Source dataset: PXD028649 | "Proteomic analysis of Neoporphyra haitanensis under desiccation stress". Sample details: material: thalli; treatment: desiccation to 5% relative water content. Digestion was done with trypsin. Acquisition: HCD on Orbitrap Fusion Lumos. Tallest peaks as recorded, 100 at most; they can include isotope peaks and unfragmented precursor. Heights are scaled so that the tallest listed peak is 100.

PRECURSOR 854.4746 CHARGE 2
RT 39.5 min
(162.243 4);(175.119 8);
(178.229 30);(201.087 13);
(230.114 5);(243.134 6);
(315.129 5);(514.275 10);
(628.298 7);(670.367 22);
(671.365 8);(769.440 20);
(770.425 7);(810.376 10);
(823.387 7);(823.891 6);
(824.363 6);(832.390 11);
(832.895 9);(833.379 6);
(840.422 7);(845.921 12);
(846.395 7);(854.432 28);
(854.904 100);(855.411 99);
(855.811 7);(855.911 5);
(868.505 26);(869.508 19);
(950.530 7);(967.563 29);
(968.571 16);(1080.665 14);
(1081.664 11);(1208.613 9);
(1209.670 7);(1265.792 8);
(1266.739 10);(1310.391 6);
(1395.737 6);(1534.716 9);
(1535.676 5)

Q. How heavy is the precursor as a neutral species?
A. With 1.00728 as the proton mass, (m/z − 1.00728) × 2 = 1706.935 Da.

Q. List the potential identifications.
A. AEIEGQLVVVGVGARPN (prob. 0.99)

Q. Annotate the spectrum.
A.
967.563  y10
868.505  y9
670.367  y7
769.440  y8
869.508  y9 13C
968.571  y10 13C
1080.665  y11
201.087  b2
1081.664  y11 13C
514.275  y5
671.365  y7 13C
628.298  b6
950.530  y10-NH3
243.134  internal EI
230.114  y2

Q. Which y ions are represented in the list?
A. y2, y5, y7, y8, y9, y10 and y11.

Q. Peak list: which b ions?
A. b2 and b6.